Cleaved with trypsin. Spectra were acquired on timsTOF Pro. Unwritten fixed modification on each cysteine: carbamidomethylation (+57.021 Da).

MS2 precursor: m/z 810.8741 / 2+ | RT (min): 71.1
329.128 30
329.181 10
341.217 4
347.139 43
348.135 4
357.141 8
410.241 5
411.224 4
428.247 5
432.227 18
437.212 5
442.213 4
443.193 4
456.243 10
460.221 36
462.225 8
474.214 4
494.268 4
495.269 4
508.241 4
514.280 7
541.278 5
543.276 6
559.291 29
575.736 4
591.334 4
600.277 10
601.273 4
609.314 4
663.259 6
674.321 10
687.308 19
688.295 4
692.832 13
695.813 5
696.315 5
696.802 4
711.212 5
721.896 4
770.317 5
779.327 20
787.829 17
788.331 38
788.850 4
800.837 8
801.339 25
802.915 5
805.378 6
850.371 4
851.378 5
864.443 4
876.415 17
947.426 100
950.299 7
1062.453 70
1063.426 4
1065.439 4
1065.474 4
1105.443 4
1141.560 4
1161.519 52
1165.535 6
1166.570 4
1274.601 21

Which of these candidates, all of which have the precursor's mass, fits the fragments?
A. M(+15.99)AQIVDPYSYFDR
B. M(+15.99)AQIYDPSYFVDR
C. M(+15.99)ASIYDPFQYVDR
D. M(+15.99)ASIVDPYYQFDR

M(+15.99)AQIVDPYSYFDR, option A. Matched b and y ion counts: 13 for A, 5 for B, 0 for C and 1 for D.

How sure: 0.99
Fragment annotation: 437.212: y3, 600.277: y4, 687.308: y5, 850.371: y6, 947.426: y7, 474.214: y7(2+), 1062.453: y8, 1161.519: y9, 1274.601: y10, 347.139: b3, 460.221: b4, 559.291: b5, 674.321: b6, 692.832: y11-H2O(2+), 329.128: b3-H2O, 442.213: b4-H2O, 443.193: b4-NH3, 541.278: b5-H2O, 432.227: a4, 341.217: int(QIV), 456.243: int(QIVD)